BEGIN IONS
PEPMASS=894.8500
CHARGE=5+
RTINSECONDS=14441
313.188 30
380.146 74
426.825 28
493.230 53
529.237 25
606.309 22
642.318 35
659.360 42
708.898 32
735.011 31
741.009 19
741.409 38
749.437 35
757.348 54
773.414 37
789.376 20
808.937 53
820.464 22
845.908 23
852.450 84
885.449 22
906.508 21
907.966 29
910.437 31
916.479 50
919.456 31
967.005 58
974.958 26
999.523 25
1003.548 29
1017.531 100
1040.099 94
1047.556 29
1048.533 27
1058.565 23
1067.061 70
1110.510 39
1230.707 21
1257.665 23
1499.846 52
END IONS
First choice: NREELDKYWSQQIEESTTVVTTQSAEVGAAETTLTELRR isolated at M+1 0.90
Modified residues: none
Share of listed intensity explained: 53%
Protein: Keratin, type I cytoskeletal 18 (KRT18, P05783)
Residues: 263-301
Neutral mass: 4469.214 Da (M+1 peak)
Order not fixed by the main ion series: N1-E4, Y8-Q12, S16-V19, G28-R39
Peak identities: 1017.531 is y19++; 852.450 is y16++; 1067.061 is y20++; 967.005 is y18++; 757.348 is b6+; 808.937 is y15++; 916.479 is y17++; 659.360 is y12++; 1110.510 is b18-H2O++; 773.414 is y14++; 642.318 is b5+; 708.898 is y13++; 910.437 is b14++; 907.966 is y17-NH3++; 974.958 is b15++; 529.237 is b4+; 845.908 is b13++; 885.449 is b7+; 789.376 is b12++

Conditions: This sample is of Homo sapiens origin. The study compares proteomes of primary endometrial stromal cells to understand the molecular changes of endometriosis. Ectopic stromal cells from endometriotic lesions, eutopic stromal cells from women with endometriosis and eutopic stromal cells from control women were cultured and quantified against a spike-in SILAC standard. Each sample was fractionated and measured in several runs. Digestion: trypsin. Precursor fragmentation: HCD.